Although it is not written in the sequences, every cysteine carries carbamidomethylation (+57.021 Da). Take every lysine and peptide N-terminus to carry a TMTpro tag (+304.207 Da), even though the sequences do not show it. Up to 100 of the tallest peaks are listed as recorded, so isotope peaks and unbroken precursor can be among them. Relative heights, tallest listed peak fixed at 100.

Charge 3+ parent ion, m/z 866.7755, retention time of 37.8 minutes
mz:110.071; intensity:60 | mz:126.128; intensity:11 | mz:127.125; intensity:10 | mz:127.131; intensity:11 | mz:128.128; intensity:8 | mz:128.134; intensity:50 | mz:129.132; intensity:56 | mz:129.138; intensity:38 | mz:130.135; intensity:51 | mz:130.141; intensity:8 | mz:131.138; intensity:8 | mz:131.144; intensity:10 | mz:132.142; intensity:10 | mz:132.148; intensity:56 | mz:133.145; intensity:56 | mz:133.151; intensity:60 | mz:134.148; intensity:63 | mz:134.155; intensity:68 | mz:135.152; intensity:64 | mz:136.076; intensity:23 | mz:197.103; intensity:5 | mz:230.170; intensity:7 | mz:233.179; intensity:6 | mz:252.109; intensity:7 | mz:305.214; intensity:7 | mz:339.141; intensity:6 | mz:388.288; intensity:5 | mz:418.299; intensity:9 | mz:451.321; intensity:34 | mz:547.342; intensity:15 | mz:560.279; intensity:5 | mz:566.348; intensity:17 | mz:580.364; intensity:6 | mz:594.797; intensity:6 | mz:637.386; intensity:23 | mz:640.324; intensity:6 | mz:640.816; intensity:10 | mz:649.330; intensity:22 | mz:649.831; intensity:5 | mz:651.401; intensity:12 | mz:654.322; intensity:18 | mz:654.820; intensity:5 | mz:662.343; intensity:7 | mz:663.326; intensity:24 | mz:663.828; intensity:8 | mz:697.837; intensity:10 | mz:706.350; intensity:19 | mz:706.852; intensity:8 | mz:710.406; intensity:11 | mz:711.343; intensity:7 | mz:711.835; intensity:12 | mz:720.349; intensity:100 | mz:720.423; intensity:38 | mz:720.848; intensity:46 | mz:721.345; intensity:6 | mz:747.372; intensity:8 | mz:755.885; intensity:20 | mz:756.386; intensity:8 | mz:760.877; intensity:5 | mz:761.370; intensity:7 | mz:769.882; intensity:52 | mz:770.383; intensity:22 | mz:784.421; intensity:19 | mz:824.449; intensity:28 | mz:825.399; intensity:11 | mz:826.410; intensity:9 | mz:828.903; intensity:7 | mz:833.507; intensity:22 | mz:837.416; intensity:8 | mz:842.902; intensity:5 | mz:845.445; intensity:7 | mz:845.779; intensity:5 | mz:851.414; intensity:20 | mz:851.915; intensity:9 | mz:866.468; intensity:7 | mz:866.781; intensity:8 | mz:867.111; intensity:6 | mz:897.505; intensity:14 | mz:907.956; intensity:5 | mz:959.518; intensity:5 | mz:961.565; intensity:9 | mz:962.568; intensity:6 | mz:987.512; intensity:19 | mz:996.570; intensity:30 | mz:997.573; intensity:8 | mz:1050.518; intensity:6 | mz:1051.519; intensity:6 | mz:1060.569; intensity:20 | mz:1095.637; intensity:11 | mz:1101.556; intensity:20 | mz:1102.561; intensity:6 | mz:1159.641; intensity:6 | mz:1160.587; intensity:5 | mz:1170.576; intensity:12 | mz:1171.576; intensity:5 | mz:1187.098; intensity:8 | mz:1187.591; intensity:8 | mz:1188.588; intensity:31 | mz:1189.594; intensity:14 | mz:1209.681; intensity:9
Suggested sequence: LEYNYNSHNVYIM[Oxidation]ADK - confident, 99%
Modifications: oxidation on M13; Elemental formula: C104[13C]14H178N24[15N]4O35S; Error: -1.3 ppm; Intensity explained: 86%; Bonds covered: 15 of 15; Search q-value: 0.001
Annotation: {"451.32": "y_1", "566.35": "y_2", "637.39": "y_3", "784.42": "y_4", "897.51": "y_5", "1060.57": "y_6", "1159.64": "y_7", "418.30": "b_1", "547.34": "b_2", "710.41": "b_3", "824.45": "b_4", "987.51": "b_5", "1101.56": "b_6", "1188.59": "b_7", "663.33": "b_8++", "720.35": "b_9++", "769.88": "b_10++", "851.41": "b_11++", "907.96": "b_12++", "720.42": "y_4-CH4SO", "833.51": "y_5-CH4SO", "996.57": "y_6-CH4SO", "1095.64": "y_7-CH4SO", "1209.68": "y_8-CH4SO", "1170.58": "b_7-H2O", "654.32": "b_8-H2O++", "711.34": "b_9-H2O++", "711.84": "b_9-NH3++", "760.88": "b_10-H2O++", "761.37": "b_10-NH3++", "842.90": "b_11-NH3++", "959.52": "a_5", "1160.59": "a_7", "845.45": "precursor-CH4SO+++", "866.78": "precursor+++", "252.11": "internal-HN", "339.14": "internal-NSH", "110.07": "H immonium", "136.08": "Y immonium", "305.21": "whole tag", "126.13": "reporter", "127.13": "reporter", "127.13": "reporter", "128.13": "reporter", "128.13": "reporter", "129.13": "reporter", "129.14": "reporter", "130.14": "reporter", "130.14": "reporter", "131.14": "reporter", "131.14": "reporter", "132.14": "reporter", "132.15": "reporter", "133.15": "reporter", "133.15": "reporter", "134.15": "reporter", "134.16": "reporter", "135.15": "reporter", "654.82": "b_8-H2O++ M+1", "663.83": "b_8++ M+1", "720.85": "b_9++ M+1", "721.35": "b_9++ M+2", "770.38": "b_10++ M+1", "845.78": "precursor-CH4SO+++ M+1", "851.92": "b_11++ M+1", "867.11": "precursor+++ M+1", "997.57": "y_6-CH4SO M+1", "1102.56": "b_6 M+1", "1171.58": "b_7-H2O M+1", "1189.59": "b_7 M+1"}

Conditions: Origin (species): Mus musculus. Conditions of this sample: extract: streptavidin-enriched biotinylated proteins; fraction: fraction 5. Enzymatic digestion was performed using trypsin. The experiment used HCD for fragmentation.